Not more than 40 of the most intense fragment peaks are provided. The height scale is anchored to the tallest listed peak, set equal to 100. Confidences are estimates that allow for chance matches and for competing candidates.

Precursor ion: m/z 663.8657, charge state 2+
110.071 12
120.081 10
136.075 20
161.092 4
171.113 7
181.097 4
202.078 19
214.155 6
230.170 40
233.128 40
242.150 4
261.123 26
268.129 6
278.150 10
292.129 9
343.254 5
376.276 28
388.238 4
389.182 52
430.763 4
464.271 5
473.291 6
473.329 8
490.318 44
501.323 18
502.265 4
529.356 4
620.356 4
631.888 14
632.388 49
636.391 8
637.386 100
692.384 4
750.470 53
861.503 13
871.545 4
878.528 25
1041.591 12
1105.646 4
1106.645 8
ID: TSPYQIFNK[TMT6plex] (confidence 99%)
PTMs: a TMT 6/10/11-plex tag on K9; Precursor mass error: -1.1 ppm; Matched intensity: 73%; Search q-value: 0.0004; Protein: Bifunctional metallophosphatase/5'-nucleotidase (EU348_14815, A0A411DPV0); Order taken from the database: T1-P3
Labelled peaks:
110.071 12 n/a
120.081 10 imm. F
136.075 20 imm. Y
161.092 4 a2
171.113 7 n/a
181.097 4 n/a
202.078 19 n/a
214.155 6 internal QI-CO
230.170 40 tag ion
233.128 40 internal PY-CO
242.150 4 internal QI
261.123 26 internal PY
268.129 6 b3-H2O
278.150 10 n/a
292.129 9 internal YQ
343.254 5 n/a
376.276 28 y1
388.238 4 n/a
389.182 52 internal PYQ
430.763 4 n/a
464.271 5 n/a
473.291 6 y2-NH3
473.329 8 n/a
490.318 44 y2
501.323 18 n/a
502.265 4 internal PYQI
529.356 4 n/a
620.356 4 y3-NH3
631.888 14 n/a
632.388 49 n/a
636.391 8 n/a
637.386 100 y3
692.384 4 n/a
750.470 53 y4
861.503 13 y5-NH3
871.545 4 n/a
878.528 25 y5
1041.591 12 y6
1105.646 4 n/a
1106.645 8 n/a

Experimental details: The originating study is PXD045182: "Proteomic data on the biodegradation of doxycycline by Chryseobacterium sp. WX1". The analysed material came from Chryseobacterium sp. P567. Sample conditions: strain: WX1; material: cells; time: 24 h; medium: doxycycline degradation medium. Protease for the digest: trypsin. Setup: Orbitrap Exploris 480, HCD.